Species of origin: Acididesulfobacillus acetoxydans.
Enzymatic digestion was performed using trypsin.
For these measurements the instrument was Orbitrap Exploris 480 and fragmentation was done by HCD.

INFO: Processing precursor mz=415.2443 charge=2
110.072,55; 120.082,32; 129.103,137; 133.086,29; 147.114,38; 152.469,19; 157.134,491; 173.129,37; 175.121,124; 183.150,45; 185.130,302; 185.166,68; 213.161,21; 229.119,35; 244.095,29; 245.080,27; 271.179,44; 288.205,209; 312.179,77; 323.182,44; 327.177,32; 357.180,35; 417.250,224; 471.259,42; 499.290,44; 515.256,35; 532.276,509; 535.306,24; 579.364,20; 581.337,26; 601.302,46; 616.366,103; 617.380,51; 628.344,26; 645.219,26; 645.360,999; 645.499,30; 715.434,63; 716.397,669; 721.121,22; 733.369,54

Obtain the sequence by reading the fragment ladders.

The neutral mass of the precursor (m/z 415.2443, 2+) is 828.474 Da.

y series, C-terminal residue first, counted from water plus a proton (19.018):
y1 175.121: +156.103 = R
y2 288.205: +113.084 = L/I
y3 417.250: +129.045 = E
y4 532.276: +115.026 = D
y5 645.360: +113.084 = L/I
y6 716.397: +71.037 = A
Gap from the last y ion to MH+: 113.08 = L/I

The spectrum matches LAIDEIR, whose calculated mass is 828.471 Da. Telling L from I takes more than these masses.

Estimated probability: 99%
Annotation: 157.134 = a2, 175.121 = y1, 185.130 = b2, 229.119 = internal ID, 245.080 = internal DE, 271.179 = y2-17, 288.205 = y2, 323.182 = y5^2+, 417.250 = y3, 532.276 = y4, 645.360 = y5, 716.397 = y6